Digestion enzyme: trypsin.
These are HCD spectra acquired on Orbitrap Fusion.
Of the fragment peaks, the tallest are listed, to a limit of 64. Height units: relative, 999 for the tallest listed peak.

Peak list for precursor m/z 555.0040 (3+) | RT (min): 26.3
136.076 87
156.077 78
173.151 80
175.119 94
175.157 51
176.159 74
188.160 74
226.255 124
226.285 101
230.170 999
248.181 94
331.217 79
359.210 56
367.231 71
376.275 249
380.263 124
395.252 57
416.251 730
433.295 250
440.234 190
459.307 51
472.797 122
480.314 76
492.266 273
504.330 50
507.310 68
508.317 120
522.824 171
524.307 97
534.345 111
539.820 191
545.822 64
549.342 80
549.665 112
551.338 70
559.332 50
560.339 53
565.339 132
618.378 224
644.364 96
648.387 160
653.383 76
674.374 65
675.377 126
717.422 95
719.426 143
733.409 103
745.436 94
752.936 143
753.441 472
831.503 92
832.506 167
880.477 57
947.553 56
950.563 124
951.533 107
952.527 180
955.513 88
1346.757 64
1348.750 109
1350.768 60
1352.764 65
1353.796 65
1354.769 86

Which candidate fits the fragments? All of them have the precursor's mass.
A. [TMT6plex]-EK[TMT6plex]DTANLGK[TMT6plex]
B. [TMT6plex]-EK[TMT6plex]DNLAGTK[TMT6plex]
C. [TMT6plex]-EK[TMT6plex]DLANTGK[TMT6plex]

C
b and y ions matched in the spectrum: 8 for A, 9 for B and 14 for C.

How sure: 99%
What each peak is: {"whole tag": 230.170, "a1": 331.217, "b1": 359.210, "y1": 376.275, "b3++": 416.251, "y2": 433.295, "b4++": 472.797, "b5++": 508.317, "y3": 534.345, "b6++": 565.339, "b8++": 644.364, "y4": 648.387, "y5": 719.426, "b3": 831.503, "y6": 832.506, "y7": 947.553}